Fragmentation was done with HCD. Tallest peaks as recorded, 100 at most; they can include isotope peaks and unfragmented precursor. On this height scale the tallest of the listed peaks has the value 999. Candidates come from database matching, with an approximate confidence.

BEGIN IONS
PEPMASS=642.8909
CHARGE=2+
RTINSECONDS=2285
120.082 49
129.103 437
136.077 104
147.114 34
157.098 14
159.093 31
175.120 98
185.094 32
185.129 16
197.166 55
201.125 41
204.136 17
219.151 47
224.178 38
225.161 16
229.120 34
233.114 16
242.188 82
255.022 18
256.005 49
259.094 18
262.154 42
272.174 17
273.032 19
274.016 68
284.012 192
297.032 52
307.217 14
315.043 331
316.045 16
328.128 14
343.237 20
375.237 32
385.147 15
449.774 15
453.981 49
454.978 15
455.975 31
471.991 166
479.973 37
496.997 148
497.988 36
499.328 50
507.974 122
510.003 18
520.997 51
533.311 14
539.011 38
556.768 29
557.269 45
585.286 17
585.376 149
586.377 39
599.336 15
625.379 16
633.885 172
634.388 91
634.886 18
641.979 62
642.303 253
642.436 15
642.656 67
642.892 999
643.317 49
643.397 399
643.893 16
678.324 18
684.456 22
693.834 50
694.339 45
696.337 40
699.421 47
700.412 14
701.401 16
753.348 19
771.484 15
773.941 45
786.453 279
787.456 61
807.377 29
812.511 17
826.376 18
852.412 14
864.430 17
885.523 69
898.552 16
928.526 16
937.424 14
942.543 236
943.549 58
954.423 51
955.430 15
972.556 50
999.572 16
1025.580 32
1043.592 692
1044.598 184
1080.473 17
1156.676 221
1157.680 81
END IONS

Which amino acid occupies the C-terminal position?
Arginine, symbol R.

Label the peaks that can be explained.
* 129.103 = internal GV-28
* 157.098 = internal GV
* 175.120 = y1
* 201.125 = internal TV
* 224.178 = b2-18
* 225.161 = b2-17
* 242.188 = b2
* 343.237 = b3
* 375.237 = y3
* 499.328 = b5
* 585.376 = y5
* 586.377 = y5+i
* 633.885 = parent-18^2
* 634.388 = parent-18^2+i
* 634.886 = parent-18^2+2i
* 642.892 = parent^2
* 643.397 = parent^2+i
* 699.421 = y6
* 786.453 = y7
* 787.456 = y7+i
* 885.523 = y8
* 942.543 = y9
* 943.549 = y9+i
* 1025.580 = y10-18
* 1043.592 = y10
* 1044.598 = y10+i
* 1156.676 = y11
* 1157.680 = y11+i

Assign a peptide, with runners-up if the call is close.
1. KLTGVSNPITVR 0.99

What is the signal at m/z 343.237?
Ion: b3. m/z: 343.237. Corresponds to the first 3 residues (KLT), charge 1+.

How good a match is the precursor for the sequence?
From the calculated m/z, 642.8853, an error of +8.6 ppm follows.